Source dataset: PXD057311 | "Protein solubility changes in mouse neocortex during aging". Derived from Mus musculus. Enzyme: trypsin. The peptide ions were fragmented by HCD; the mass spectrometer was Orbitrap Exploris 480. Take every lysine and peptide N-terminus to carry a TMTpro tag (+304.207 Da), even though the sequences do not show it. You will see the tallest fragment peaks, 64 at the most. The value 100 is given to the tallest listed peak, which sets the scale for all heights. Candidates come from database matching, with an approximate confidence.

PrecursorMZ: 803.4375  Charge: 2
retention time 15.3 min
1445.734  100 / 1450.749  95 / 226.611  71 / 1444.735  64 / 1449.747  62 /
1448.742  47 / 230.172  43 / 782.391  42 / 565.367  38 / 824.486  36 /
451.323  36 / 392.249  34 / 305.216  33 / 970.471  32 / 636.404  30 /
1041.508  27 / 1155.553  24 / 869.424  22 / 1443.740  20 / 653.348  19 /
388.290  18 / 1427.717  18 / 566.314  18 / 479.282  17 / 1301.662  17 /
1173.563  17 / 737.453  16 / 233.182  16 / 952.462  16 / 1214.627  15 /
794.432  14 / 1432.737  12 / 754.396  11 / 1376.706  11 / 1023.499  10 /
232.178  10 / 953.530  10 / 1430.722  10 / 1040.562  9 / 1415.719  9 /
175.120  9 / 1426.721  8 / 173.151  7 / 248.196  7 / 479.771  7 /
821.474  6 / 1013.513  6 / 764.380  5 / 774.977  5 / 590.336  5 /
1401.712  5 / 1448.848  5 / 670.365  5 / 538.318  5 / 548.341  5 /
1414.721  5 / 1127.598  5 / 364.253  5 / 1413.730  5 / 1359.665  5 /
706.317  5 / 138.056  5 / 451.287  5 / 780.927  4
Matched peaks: y1 451.323, y2 565.367, y3 636.404, y4 737.453, y5 824.486, y6 953.530, y7 1040.562, y8 1127.598, y9 1214.627, b1 392.249, b2 479.282, b3 566.314, b4 653.348, b5 782.391, b6 869.424, b7 970.471, b8 1041.508, b9 1155.553, y2-NH3 548.341, b5-H2O 764.380, b7-H2O 952.462, b8-H2O 1023.499, a1 364.253, a2 451.287, a3 538.318, a5 754.396, a8 1013.513, precursor-H2O 2+ 794.432, cleaved tag 305.216
Best hit: SSSSESTANK
ID confidence: very high
Modified residues: only the fixed ones
Elemental formula: C53[13C]14H114N14[15N]4O26
Mass error: +6.3 ppm
Intensity explained: 43%
Backbone bonds with an ion: 9 of 9
Protein match: VPS10 domain-containing receptor SorCS2 (Sorcs2, Q9EPR5)
Position in protein: 715-724
Observed mass: 1604.860 Da
Stretches of unproven order: none